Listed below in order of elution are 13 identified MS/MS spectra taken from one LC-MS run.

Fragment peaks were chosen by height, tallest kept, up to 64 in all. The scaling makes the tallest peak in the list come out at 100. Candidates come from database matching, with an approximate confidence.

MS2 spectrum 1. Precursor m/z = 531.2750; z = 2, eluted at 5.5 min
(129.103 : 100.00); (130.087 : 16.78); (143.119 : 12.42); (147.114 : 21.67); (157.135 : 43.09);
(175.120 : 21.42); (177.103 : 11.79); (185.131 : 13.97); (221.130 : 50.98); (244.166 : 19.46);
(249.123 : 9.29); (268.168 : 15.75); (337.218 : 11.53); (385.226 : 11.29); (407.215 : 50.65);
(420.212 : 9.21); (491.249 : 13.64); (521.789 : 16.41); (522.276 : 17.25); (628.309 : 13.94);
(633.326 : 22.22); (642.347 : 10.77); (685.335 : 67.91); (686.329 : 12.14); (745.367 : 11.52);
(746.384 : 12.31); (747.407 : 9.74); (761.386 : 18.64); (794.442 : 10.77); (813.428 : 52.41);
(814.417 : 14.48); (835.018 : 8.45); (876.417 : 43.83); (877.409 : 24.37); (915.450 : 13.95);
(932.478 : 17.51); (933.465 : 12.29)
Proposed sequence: TFKGHAGSEK
Estimated probability: 99%
Interpreted peaks:
ion	m/z
y1-18	129.103
y1-17	130.087
y1	147.114
a2	221.130
b2	249.123
y8^2	407.215
y4	420.212
y5	491.249
precursor-18^2	522.276
y6	628.309
b6	642.347
y7	685.335
y8	813.428
b9	915.450

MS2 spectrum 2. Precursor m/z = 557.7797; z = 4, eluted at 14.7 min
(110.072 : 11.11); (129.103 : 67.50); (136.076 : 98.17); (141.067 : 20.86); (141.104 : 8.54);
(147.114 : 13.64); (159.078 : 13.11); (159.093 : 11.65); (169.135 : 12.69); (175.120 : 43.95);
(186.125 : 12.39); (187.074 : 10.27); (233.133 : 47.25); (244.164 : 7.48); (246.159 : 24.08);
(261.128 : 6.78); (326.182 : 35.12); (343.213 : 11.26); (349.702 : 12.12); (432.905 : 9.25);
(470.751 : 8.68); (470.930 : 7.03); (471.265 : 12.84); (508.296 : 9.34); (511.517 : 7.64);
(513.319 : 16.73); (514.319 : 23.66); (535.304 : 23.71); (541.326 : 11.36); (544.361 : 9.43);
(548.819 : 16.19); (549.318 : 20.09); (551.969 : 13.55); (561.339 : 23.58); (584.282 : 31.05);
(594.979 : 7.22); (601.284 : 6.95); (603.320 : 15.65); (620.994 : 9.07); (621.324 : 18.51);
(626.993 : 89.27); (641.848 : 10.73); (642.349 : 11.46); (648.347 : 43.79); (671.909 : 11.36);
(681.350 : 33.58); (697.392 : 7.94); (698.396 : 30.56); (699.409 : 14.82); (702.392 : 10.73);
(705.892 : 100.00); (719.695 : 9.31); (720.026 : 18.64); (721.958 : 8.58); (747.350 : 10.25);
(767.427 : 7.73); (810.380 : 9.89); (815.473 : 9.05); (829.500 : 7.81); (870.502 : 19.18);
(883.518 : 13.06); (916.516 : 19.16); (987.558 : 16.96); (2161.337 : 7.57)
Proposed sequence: ADYPQRSDPEWGKHSLVSR
Estimated probability: 99%
Interpreted peaks:
ion	m/z
immonium H	110.072
immonium Y	136.076
a2	159.078
immonium W	159.093
y1	175.120
b2	187.074
y3-18	343.213
y6^2	349.702
y9^2	535.304
y5	561.339
internal PQRSD	584.282
y16^3	626.993
y11^2	648.347
y17^3	681.350
y6	698.396
y18^3	719.695
y18^3 M+1	720.026
y8	883.518

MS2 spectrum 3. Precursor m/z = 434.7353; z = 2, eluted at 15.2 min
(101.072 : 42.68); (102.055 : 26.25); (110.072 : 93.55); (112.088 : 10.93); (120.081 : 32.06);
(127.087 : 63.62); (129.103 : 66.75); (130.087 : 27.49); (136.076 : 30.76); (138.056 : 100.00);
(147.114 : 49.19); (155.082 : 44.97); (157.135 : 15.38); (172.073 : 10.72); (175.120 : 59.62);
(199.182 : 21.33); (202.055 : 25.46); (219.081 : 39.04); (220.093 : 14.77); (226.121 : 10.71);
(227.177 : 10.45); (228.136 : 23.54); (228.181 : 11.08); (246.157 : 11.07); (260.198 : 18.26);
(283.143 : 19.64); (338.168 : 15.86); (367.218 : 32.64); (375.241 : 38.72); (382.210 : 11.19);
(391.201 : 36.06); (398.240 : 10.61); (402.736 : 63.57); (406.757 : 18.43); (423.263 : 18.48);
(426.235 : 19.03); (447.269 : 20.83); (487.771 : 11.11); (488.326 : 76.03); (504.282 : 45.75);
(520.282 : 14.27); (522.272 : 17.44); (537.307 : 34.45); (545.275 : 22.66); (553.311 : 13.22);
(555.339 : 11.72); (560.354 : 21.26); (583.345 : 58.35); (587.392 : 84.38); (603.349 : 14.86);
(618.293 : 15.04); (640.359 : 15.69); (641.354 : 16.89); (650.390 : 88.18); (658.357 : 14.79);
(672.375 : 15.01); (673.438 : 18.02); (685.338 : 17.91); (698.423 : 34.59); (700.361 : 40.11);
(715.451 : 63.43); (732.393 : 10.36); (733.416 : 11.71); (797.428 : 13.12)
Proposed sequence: AM[+15.9949]LNYLK
Estimated probability: 95%
Interpreted peaks:
ion	m/z
y1-18	129.103
y1-17	130.087
immonium Y	136.076
y1	147.114
b2	219.081
y2	260.198
precursor-64^2	402.736
y3	423.263
y4-17	520.282
y4	537.307
b5-64	545.275
y5	650.390
b6-64	658.357
y6	797.428
Probably co-isolated: GPQVLLSR (2+), giving b2 155.082, y1 175.120, b3 283.143, b4 382.210, y4 488.326, y5 587.392, y6 715.451

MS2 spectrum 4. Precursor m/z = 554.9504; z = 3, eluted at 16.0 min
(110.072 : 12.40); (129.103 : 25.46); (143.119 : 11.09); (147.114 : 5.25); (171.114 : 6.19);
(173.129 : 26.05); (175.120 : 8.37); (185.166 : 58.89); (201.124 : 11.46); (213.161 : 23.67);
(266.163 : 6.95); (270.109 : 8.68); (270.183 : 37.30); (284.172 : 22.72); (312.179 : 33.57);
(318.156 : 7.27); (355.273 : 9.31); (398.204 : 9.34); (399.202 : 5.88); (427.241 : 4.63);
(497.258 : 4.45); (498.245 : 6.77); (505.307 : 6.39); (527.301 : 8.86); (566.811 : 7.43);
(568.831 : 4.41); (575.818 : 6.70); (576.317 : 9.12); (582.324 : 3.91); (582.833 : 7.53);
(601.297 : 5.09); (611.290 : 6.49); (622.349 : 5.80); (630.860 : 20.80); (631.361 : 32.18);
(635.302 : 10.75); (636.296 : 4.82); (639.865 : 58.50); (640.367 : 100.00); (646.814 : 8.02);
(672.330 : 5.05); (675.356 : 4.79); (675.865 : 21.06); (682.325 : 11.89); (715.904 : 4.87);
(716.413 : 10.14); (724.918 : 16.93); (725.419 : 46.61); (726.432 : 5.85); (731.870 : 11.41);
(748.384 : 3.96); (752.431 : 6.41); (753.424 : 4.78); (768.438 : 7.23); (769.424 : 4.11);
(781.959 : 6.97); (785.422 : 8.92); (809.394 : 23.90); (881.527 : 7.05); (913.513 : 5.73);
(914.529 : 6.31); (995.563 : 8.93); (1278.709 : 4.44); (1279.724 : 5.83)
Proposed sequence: SIVAAFAGHPEEAHAR
Estimated probability: 90%
Interpreted peaks:
ion	m/z
immonium H	110.072
a2	173.129
y1	175.120
b2	201.124
y11^2	611.290
y12^2	646.814
y13^2	682.325
y14^2	731.870
y7	809.394
Probably co-isolated: SLREDALKLHADHR (3+), giving y2 312.179, y4 498.245, b5 601.297, y5 635.302, b6 672.330, y6 748.384, b7 785.422, b8 913.513

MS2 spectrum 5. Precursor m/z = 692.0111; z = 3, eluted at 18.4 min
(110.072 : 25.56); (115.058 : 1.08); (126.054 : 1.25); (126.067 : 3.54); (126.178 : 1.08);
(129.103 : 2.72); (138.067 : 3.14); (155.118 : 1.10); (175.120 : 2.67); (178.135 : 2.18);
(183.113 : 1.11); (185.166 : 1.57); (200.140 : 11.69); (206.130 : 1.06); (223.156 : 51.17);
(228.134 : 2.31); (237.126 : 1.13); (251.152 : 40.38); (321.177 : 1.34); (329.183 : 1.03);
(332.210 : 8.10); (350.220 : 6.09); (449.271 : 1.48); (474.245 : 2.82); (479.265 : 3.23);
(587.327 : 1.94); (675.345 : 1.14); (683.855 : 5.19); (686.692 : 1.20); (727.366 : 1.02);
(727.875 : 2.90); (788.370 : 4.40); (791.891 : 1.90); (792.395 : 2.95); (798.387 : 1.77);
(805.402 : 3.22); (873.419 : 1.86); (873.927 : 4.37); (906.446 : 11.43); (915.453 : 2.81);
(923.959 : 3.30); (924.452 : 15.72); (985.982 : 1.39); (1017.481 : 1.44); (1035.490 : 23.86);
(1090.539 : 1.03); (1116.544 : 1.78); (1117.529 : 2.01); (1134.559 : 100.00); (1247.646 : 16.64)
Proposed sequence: NITYEGEESRFAIDKSSK
Estimated probability: 90%
Interpreted peaks:
ion	m/z
y1-18	129.103
a2	200.140
b2	228.134
y3	321.177
b3	329.183
y4	449.271
y13^2	727.366
y14^2	791.891
y14^2 M+1	792.395
y15^2	873.419

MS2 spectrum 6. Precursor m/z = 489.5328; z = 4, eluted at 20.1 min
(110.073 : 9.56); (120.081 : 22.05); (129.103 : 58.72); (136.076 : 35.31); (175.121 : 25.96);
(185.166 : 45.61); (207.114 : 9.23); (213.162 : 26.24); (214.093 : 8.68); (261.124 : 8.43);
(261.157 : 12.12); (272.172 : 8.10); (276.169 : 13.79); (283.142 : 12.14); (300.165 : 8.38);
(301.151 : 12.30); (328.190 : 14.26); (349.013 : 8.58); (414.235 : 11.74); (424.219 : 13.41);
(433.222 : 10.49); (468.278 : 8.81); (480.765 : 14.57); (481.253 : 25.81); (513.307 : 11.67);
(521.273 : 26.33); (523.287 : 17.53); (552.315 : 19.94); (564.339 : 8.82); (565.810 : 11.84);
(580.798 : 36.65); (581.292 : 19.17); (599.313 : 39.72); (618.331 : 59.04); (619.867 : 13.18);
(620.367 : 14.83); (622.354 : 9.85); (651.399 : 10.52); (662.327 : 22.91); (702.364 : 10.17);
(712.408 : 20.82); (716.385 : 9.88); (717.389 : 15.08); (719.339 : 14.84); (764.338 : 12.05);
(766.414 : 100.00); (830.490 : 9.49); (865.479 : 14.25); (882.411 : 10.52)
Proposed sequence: KVQQDIIDGKIVPPYNK
Estimated probability: 99%
Interpreted peaks:
ion	m/z
y1-18	129.103
immonium Y	136.076
y2	261.157
b5^2	300.165
y5-17^2	301.151
internal IDGK	414.235
y3	424.219
y4	521.273
y10^2	565.810
b5	599.313
y5	618.331
b11^2	619.867
b11^2 M+1	620.367
y11^2	622.354
b6	712.408
y6	717.389
y7	830.490

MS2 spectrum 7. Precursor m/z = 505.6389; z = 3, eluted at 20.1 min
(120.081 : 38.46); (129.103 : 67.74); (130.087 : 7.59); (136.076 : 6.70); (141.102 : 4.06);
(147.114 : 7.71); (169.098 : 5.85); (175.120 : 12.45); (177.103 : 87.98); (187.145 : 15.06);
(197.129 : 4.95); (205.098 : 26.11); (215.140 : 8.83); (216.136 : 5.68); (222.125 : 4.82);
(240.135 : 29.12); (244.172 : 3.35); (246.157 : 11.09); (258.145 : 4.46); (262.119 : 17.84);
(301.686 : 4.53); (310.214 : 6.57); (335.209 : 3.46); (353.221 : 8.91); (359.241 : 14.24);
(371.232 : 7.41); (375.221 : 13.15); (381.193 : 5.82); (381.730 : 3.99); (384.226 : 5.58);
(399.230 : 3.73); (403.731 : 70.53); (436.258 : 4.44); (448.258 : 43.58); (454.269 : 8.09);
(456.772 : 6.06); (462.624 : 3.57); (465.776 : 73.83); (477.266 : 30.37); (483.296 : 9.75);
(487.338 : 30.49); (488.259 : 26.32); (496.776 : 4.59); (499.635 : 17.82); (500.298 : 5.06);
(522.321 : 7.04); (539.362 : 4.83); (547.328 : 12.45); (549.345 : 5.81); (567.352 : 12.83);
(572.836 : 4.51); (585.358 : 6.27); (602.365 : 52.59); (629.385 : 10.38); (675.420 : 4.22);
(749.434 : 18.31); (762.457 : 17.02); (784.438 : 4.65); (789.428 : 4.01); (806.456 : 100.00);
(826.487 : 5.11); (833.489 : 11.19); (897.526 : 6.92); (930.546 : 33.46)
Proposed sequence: EKITIPASKVPGFK
Estimated probability: 99%
Interpreted peaks:
ion	m/z
immonium F	120.081
y1-18	129.103
y1-17	130.087
y1	147.114
b2-18	240.135
b2	258.145
b3-18	353.221
b3	371.232
y7^2	381.730
internal PASK	384.226
y4	448.258
b4-18	454.269
y9-18^2	456.772
y13^3	462.624
y9^2	465.776
internal PASKV	483.296
precursor-18^3	499.635
y10^2	522.321
y5	547.328
b5-18	567.352
y11^2	572.836
b5	585.358
b12-18^2	602.365
y12^2	629.385
y6	675.420
y7	762.457
y8	833.489
y9	930.546
Probably co-isolated: GFGFDKIAR (2+), giving y1 175.120, b2 205.098, y2 246.157, b3 262.119, y3 359.241, y4 487.338, y6 749.434, y7 806.456

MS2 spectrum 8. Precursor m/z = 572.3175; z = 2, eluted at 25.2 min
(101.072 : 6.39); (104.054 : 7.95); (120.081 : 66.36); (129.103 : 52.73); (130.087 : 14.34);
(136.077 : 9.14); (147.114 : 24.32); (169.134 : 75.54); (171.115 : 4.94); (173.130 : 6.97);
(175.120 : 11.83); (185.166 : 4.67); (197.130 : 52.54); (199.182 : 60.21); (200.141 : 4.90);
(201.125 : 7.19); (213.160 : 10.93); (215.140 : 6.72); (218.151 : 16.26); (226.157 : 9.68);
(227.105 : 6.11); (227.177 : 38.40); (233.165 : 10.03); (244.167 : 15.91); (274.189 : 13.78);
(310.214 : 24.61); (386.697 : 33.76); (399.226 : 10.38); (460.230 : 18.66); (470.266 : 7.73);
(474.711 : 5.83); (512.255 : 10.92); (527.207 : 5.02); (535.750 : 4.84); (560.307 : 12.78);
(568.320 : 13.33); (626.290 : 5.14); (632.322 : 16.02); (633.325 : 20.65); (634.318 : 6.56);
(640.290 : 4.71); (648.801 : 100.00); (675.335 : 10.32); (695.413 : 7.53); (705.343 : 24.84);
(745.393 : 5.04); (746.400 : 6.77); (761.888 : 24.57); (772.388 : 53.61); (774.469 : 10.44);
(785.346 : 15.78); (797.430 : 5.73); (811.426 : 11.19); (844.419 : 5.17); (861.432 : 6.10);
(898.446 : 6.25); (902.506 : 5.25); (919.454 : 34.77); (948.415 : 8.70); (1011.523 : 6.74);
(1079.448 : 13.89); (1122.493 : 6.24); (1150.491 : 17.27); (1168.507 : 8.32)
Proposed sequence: LGLDIPM[+15.9949]NVR
Estimated probability: 90%
Interpreted peaks:
ion	m/z
immonium M	104.054
b2	171.115
y1	175.120
y2	274.189
b4	399.226
y5-64	568.320
y5	632.322

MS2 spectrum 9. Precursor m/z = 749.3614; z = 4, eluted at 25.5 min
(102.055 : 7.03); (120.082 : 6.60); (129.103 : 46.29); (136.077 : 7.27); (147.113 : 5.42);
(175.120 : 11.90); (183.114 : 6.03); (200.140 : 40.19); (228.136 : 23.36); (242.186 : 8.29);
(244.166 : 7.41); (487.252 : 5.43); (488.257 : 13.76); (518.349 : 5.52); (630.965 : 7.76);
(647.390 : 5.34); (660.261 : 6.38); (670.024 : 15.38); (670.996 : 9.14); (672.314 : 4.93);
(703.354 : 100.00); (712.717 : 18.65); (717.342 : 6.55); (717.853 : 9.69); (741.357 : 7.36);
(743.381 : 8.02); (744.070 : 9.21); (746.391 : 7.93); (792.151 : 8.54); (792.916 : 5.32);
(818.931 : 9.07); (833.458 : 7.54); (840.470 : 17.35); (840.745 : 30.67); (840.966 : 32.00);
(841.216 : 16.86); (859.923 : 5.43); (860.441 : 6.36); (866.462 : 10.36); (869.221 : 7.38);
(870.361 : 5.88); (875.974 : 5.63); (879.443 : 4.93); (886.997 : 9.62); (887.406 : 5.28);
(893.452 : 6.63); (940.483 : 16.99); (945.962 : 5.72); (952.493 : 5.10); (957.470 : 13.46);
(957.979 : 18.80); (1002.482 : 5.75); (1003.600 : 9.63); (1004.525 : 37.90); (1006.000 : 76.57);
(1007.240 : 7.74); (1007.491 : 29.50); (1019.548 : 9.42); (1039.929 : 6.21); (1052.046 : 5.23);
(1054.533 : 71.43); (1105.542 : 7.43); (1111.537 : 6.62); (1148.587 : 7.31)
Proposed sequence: NLNGTGDNTPPGGYSSWKEWWESKKR
Estimated probability: 90%
Interpreted peaks:
ion	m/z
immonium E	102.055
immonium Y	136.077
y1	175.120
a2	200.140
b2	228.136
y10^3	488.257
y4	518.349
y5	647.390
y16^3	670.996
y17^3	703.354
y12^2	818.931
y6	833.458
b9-17	870.361
b9	887.406
y15^2	957.470
y15^2 M+1	957.979
y16^2	1006.000
y7	1019.548
y17^2	1054.533
y8	1148.587

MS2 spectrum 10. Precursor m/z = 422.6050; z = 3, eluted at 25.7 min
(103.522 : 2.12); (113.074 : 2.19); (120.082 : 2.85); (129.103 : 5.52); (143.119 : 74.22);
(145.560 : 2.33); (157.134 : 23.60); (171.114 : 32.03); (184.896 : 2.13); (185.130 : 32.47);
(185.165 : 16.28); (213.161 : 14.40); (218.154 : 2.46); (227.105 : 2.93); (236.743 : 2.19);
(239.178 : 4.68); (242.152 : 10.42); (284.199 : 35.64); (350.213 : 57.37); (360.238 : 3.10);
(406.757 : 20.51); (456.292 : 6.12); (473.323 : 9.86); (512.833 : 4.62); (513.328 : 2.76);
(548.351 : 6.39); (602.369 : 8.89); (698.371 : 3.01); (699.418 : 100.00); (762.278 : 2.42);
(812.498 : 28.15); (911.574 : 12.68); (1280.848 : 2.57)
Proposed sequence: AVALVLPELKGR
Estimated probability: 99%
Interpreted peaks:
ion	m/z
a2	143.119
internal AL-28	157.134
b2	171.114
internal AL	185.130
internal LV-28	185.165
internal LV	213.161
internal PE	227.105
b3	242.152
internal VAL	284.199
y6^2	350.213
y3	360.238
y7^2	406.757
y8^2	456.292
y4	473.323
y9^2	512.833
y10^2	548.351
y5	602.369
y6	699.418
y7	812.498
y8	911.574

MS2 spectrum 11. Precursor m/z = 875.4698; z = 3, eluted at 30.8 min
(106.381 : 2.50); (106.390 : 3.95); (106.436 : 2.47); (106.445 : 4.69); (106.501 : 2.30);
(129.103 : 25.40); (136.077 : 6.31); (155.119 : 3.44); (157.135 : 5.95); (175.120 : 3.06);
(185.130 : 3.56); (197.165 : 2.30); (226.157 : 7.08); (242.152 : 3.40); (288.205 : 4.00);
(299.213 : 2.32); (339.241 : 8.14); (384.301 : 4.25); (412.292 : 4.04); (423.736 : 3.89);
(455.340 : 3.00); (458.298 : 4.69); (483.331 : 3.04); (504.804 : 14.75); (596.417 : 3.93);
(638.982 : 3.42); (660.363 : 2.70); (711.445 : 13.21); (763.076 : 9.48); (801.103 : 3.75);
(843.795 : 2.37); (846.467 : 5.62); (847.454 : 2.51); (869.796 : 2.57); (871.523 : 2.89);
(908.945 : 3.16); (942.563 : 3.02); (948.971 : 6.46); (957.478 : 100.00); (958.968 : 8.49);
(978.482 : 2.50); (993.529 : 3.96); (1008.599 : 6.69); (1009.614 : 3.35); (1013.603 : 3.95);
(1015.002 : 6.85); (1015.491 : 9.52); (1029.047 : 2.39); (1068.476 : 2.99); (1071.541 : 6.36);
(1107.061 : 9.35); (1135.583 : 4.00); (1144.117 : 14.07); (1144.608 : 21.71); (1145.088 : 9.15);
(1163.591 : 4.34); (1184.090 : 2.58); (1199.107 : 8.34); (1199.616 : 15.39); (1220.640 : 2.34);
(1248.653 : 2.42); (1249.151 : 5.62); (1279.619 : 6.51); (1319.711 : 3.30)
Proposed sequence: KVALALDPPTVEEQTADWERLSR
Estimated probability: 90%
Interpreted peaks:
ion	m/z
internal AL-28	157.135
y1	175.120
internal AL	185.130
b3	299.213
a4	384.301
b4	412.292
y6^2	423.736
a5	455.340
b5	483.331
b6	596.417
b7	711.445
y6	846.467
precursor-17^3	869.796
y15^2	908.945
y16-17^2	948.971
y16^2	957.478
y17^2	1015.002
y8-17	1015.491
y18^2	1071.541
y19^2	1107.061
y20^2	1163.591
y21^2	1199.107
y21^2 M+1	1199.616
y22^2	1248.653
y22^2 M+1	1249.151

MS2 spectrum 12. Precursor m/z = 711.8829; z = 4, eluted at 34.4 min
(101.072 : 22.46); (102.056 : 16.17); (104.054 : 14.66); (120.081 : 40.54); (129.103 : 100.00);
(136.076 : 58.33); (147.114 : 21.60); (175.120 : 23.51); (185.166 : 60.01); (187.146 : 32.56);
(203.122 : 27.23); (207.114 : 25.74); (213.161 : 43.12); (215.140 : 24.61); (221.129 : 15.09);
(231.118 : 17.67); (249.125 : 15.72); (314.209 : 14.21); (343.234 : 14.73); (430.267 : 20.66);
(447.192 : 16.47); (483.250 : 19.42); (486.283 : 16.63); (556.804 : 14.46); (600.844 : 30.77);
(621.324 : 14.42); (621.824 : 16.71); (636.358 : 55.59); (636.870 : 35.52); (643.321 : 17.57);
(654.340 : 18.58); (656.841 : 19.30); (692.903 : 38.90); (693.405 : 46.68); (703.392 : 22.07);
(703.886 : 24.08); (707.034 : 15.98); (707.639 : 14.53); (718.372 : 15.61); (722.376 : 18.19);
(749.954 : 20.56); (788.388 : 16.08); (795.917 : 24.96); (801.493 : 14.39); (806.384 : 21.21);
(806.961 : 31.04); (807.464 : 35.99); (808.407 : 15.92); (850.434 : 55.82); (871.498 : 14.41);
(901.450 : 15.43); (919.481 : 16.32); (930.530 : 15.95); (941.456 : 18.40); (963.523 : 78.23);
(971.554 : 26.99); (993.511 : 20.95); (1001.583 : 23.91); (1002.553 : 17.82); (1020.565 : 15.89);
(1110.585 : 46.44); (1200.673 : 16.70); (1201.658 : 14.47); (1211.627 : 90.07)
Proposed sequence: MVDTPVYLNAQDILAAQAEIDAKAKR
Estimated probability: 99%
Interpreted peaks:
ion	m/z
immonium Q	101.072
immonium E	102.056
immonium M	104.054
immonium Y	136.076
y1	175.120
a2	203.122
b2	231.118
b4	447.192
y10-17^2	556.804
y11^2	600.844
y12^2	636.358
b6	643.321
y13^2	692.903
y13^2 M+1	693.405
precursor-17^4	707.639
y7	801.493
b7	806.384
y15^2	806.961
y15^2 M+1	807.464
b8-18	901.450
b8	919.481
y8	930.530
y18^2	963.523
y9	1001.583
y11	1200.673
Probably co-isolated: VLTFLQEYSPVK (2+), giving y1 147.114, b2 213.161, b3 314.209, y3 343.234, y4 430.267, y6 722.376, y7 850.434, y9 1110.585

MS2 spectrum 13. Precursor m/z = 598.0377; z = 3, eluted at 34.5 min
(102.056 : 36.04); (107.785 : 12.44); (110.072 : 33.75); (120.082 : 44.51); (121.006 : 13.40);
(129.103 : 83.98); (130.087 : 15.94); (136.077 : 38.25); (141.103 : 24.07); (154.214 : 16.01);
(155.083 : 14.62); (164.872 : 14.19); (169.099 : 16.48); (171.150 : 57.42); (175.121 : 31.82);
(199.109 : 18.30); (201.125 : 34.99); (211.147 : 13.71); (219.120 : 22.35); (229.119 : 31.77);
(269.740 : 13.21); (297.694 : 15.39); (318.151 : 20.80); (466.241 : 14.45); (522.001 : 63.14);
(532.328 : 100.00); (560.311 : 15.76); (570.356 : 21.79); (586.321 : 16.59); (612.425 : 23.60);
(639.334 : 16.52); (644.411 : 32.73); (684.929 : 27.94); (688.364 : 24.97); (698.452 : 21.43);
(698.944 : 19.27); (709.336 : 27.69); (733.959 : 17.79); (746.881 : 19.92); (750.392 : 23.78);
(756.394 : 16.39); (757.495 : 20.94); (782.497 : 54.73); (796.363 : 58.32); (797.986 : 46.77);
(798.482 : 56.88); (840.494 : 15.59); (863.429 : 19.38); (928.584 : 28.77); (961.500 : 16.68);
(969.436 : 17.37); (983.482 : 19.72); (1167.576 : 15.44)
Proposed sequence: IDPAVAALLGKMPVLKR
Estimated probability: 90%
Interpreted peaks:
ion	m/z
y1	175.121
a2	201.125
b2	229.119
y15^3	522.001
y5	612.425
y13^2	698.452
y15^2	782.497
y8	928.584

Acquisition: Organism: Acididesulfobacillus acetoxydans. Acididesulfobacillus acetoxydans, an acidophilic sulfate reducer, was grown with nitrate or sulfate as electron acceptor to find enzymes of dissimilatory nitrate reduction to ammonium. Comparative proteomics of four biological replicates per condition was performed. Experimental condition: strain: DSM 29876; material: cells; medium: anoxic basal medium with glycerol and yeast extract; time: mid-exponential phase; treatment: sulfate as electron acceptor (20 mM sulfate). The proteins had been digested by trypsin. For these measurements the instrument was Orbitrap Exploris 480 and fragmentation was done by HCD.